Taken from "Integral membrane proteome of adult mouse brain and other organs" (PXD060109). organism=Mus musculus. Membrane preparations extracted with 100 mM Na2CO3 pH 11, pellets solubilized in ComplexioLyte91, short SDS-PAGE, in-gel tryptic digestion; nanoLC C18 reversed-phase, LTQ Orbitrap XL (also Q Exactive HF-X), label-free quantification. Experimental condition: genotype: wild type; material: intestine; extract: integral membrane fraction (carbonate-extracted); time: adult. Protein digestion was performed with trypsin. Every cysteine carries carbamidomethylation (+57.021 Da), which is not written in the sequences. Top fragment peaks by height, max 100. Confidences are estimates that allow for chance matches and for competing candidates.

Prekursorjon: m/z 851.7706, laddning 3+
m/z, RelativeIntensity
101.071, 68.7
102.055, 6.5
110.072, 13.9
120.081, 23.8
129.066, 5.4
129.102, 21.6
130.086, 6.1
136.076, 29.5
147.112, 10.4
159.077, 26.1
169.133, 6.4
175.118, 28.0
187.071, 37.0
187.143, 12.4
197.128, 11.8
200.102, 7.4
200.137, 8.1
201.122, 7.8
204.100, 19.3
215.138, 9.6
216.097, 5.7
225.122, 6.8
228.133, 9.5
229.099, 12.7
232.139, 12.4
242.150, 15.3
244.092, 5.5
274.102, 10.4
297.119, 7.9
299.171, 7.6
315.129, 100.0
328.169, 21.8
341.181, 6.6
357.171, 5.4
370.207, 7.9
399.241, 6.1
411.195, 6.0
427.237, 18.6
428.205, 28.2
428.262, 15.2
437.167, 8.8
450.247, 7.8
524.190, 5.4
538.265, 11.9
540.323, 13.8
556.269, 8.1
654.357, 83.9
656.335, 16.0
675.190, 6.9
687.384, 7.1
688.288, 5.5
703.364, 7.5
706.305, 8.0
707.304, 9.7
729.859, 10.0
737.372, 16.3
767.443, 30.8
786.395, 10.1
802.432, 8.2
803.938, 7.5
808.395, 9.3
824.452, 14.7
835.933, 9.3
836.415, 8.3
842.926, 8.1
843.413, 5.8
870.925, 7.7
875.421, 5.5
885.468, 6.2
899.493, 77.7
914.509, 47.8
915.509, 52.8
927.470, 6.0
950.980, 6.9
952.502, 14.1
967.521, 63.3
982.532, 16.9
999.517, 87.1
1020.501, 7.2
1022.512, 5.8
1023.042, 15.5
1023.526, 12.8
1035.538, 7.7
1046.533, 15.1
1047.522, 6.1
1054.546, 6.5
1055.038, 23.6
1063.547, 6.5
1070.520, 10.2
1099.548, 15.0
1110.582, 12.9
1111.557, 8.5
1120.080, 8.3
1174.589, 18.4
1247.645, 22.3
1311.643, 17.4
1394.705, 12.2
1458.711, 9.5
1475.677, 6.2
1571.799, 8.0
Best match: DAQLQPMVVLFHQM[+15.9949]PPTSTIQR - very strong
Theoretical neutral mass: 2552.2879 Da
Error: +0.8 ppm
Intensity explained: 54%
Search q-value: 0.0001
From protein: Lactase/phlorizin hydrolase (Lct, F8VPT3)
Identified fragments: 101.07: imm. Q, 110.07: imm. H, 120.08: imm. F, 159.08: a2, 175.12: y1, 187.07: b2, 297.12: b3-H2O, 315.13: b3, 328.17: PMV internal, 370.21: QLQ internal, 427.24: PMVV internal, 450.25: y8^2+, 538.27: b5-H2O, 540.32: PMVVL internal, 556.27: b5, 656.34: y11^2+, 687.38: y6-H2O, 729.86: y12^2+, 786.40: y13^2+, 802.43: y7, 803.94: y14-CH4SO^2+, 835.93: y14^2+, 885.47: y15^2+, 899.49: y8, 950.98: y16^2+, 967.52: y17-CH4SO^2+, 982.53: y9-CH4SO, 999.52: y17^2+, 1046.53: y9, 1054.55: y18-H2O^2+, 1055.04: y18-NH3^2+, 1063.55: y18^2+, 1110.58: y10-CH4SO, 1111.56: y19-NH3^2+, 1120.08: y19^2+, 1174.59: y10, 1247.65: y11-CH4SO, 1311.64: y11, 1394.71: y12-CH4SO, 1458.71: y12, 1571.80: y13